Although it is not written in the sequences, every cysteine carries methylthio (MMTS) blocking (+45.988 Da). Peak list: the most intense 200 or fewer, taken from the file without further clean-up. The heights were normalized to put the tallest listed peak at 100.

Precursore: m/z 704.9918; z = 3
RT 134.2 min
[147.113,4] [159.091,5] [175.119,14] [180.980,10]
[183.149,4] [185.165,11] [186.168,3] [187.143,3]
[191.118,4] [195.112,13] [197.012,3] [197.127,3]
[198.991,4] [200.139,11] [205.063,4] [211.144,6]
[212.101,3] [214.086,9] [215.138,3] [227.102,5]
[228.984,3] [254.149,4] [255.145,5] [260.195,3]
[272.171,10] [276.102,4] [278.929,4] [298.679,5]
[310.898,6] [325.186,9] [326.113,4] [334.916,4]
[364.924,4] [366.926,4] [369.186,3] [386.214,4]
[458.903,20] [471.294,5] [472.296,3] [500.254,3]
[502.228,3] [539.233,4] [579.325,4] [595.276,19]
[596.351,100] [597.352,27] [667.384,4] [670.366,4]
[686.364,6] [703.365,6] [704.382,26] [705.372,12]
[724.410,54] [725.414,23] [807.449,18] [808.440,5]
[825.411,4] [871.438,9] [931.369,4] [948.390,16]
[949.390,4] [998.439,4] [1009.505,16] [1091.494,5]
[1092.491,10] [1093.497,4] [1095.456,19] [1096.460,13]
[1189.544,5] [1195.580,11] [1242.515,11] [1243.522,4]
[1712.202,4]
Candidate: M[Oxidation]TGNHLYDFFM[Oxidation]GAPLNPR
P(correct): 98%
Competing matches: none
Molecular formula: C94H137N25O27S2
Intensity explained: 55%
Cleavages seen: 9 of 17
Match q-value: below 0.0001
Protein: Delta(24(24(1)))-sterol reductase ERG4 (ERG4, P25340)
Position in protein: 204-221
Taxon: Saccharomyces cerevisiae
Precursor neutral mass: 2111.954 Da
Order not fixed by the main ion series: M1-D8, P14-L15
Matched peaks: 175.119 is y1; 183.149 is int(PL-CO); 205.063 is int(M[Oxidation]G); 211.144 is int(PL); 212.101 is int(NP); 255.145 is y2-NH3; 272.171 is y2; 276.102 is int(M[Oxidation]GA); 298.679 is y5++; 325.186 is int(PLN); 369.186 is y3-NH3; 386.214 is y3; 579.325 is y5-NH3; 596.351 is y5; 597.352 is y5 isotope; 667.384 is y6; 724.410 is y7; 725.414 is y7 isotope; 807.449 is y8-CH4SO; 871.438 is y8; 948.390 is b8; 949.390 is b8 isotope; 1095.456 is b9; 1096.460 is b9 isotope; 1242.515 is b10; 1243.522 is b10 isotope

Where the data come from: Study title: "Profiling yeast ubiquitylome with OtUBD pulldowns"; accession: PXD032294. The material is from Saccharomyces cerevisiae. The study tests an affinity resin built from a high-affinity ubiquitin-binding domain (OtUBD) for enriching ubiquitylated proteins from budding yeast lysates. One experiment compares OtUBD resin with a control resin under native and denaturing lysis. A second compares OtUBD-enriched ubiquitylomes of wild-type yeast with E3 ligase deletion strains (bre1Δ, pib1Δ) by label-free quantitation. Recorded for this sample: material: whole cell lysate, affinity pulldown eluate; medium: YPD; time: mid-exponential phase. The digest was prepared with trypsin. Recorded on Q Exactive.